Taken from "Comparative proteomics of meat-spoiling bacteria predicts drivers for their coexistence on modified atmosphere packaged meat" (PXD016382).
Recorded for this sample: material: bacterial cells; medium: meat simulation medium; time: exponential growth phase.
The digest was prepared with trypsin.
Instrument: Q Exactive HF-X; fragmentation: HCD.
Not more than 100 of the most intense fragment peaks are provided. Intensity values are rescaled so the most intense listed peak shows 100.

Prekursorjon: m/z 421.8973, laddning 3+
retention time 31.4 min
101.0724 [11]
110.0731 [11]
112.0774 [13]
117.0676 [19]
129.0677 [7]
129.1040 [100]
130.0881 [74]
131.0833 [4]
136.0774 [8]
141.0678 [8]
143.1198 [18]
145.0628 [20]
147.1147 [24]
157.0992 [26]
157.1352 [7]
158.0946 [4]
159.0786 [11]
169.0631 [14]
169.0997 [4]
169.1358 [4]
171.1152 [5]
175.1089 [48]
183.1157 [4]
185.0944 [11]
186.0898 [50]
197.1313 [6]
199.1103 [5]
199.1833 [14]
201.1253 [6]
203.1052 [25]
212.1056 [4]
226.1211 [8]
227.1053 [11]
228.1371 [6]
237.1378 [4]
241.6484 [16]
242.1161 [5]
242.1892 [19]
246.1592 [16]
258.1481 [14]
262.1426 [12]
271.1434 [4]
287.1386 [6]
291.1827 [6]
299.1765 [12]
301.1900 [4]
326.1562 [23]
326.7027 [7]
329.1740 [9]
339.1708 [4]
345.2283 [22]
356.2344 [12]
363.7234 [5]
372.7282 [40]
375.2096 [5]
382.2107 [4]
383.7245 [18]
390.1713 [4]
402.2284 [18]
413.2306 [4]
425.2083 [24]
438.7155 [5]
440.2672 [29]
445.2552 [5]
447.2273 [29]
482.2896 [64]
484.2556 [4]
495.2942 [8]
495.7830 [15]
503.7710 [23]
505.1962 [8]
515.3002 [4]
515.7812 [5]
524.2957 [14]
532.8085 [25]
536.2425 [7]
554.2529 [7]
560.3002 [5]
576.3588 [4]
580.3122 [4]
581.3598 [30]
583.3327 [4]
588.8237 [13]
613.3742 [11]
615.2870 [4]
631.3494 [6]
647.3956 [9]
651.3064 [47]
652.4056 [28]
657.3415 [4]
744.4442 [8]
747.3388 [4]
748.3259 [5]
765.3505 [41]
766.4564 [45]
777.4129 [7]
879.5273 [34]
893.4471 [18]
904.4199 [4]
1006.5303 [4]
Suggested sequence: SGIIKNPEYDK
Match confidence: 99%
Molecular formula: C56H90N14O19; Backbone bonds with an ion: 10 of 10; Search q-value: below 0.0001; Source protein: RNA polymerase sigma factor SigA (rpoD, A0AB35G0F0); Precursor neutral mass: 1262.670 Da
What each peak is: 147.1147 [y1], 262.1426 [y2], 425.2083 [y3], 554.2529 [y4], 651.3064 [y5], 326.1562 [y5^2+], 765.3505 [y6], 893.4471 [y7], 447.2273 [y7^2+], 1006.5303 [y8], 503.7710 [y8^2+], 588.8237 [y10^2+], 145.0628 [b2], 258.1481 [b3], 613.3742 [b6], 129.1040 [y1-H2O], 130.0881 [y1-NH3], 536.2425 [y4-H2O], 747.3388 [y6-H2O], 748.3259 [y6-NH3], 438.7155 [y7-NH3^2+], 580.3122 [y10-NH3^2+], 117.0676 [a2], 356.2344 [internal-IKN], 390.1713 [internal-PEY], 505.1962 [internal-PEYD], 136.0774 [immonium Y]
Probably mixed in: VPAFKPGK, charge 2, m/z 422.26; its peaks: 197.1313 [b2], 301.1900 [y3], 576.3588 [y5], 647.3956 [y6], 744.4442 [y7]